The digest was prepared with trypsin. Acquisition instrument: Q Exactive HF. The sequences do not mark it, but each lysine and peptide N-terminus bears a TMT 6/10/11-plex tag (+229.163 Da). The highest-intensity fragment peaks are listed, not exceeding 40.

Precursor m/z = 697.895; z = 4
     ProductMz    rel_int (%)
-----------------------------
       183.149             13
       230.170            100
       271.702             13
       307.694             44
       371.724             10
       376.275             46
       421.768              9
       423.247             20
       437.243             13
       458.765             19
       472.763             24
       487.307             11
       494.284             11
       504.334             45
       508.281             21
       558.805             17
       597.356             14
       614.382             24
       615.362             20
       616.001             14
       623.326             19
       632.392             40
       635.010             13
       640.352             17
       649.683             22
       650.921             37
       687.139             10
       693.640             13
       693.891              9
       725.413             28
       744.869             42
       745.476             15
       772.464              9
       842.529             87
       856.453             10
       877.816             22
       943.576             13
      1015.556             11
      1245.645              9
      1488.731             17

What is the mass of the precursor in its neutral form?
Take the m/z, subtract 1.00728, multiply what remains by 4, and you get 2787.551 Da.

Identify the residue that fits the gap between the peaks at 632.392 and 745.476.
Difference 113.084, in line with leucine or isoleucine (L/I) (residue mass 113.084).

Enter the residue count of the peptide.
18 residues in total.

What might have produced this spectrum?
1. IRDQMAATEQDKTPLQQK, high, 99%

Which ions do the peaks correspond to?
- 230.17: tag ion
- 307.69: b3++
- 371.72: b4++
- 376.28: y1
- 421.77: y5++
- 437.24: b5++
- 472.76: b6++
- 487.31: y2-NH3
- 504.33: y2
- 508.28: b7++
- 558.81: b8++
- 597.36: b3-NH3
- 614.38: b3
- 615.36: y3-NH3
- 616.00: b12+++
- 623.33: b9++
- 632.39: y3
- 649.68: b13+++
- 650.92: y7++
- 693.64: p-NH3++++
- 693.89: p-NH3++++ iso1
- 725.41: b4-NH3
- 744.87: b11++
- 745.48: y4
- 772.46: y9++
- 842.53: y5
- 856.45: b5-NH3
- 943.58: y6
- 1015.56: b7
- 1245.65: b9
- 1488.73: b11

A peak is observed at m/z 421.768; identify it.
m/z 421.768 is assigned as y5++, that is, the last 5 residues (PLQQK), charge 2+.